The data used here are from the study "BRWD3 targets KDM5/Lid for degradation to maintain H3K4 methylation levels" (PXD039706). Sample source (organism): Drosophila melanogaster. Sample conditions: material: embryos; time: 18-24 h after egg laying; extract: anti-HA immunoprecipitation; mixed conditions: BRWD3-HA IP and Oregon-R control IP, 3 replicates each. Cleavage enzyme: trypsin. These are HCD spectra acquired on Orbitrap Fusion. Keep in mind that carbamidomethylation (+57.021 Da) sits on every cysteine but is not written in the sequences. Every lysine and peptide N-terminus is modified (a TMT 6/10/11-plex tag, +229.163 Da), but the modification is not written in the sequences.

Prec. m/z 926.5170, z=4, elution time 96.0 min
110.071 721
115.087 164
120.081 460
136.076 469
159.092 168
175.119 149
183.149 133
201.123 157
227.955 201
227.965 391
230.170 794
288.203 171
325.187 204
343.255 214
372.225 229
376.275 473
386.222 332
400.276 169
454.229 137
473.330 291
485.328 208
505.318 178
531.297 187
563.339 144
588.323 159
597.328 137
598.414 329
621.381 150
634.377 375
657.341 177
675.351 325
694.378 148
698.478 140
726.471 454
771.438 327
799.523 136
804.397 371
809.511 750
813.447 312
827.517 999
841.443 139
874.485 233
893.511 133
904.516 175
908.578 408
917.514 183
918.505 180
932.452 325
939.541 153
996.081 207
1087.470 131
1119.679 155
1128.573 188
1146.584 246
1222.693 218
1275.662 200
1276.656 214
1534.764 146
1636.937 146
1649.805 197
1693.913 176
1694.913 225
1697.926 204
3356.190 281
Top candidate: SVDGSEQLTIPIDGALLQQFLEEQEKK
Confidence in the match: confident, 98%
Other possibilities: nothing close
Mods: only the fixed ones | Chemical formula: C156[13C]12H275N36[15N]3O53 | Monoisotopic mass: 3702.0336 Da | Mass error: +1.4 ppm | Backbone bonds with an ion: 13 of 26 | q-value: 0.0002 | Protein: Origin recognition complex subunit 2 (Orc2, Q24168) | Residues: 592-618 | Measured neutral mass: 3702.039 Da | Stretches of unproven order: V2-D3, L8-T9, P11-A15, L17-Q18, Q19-E22, E23-K26
Annotated peaks: imm F at 120.081, whole tag at 230.170, y1 at 376.275, internal-PIDGA at 454.229, b3 at 531.297, b4 at 588.323, b5-H2O at 657.341, b5 at 675.351, b6 at 804.397, y10-NH3²⁺ at 874.485, b7 at 932.452, y11²⁺ at 939.541, y12²⁺ at 996.081, y5 at 1119.679, b9-H2O at 1128.573, b9 at 1146.584, y17²⁺ at 1222.693, y9 at 1636.937, y26²⁺ at 1693.913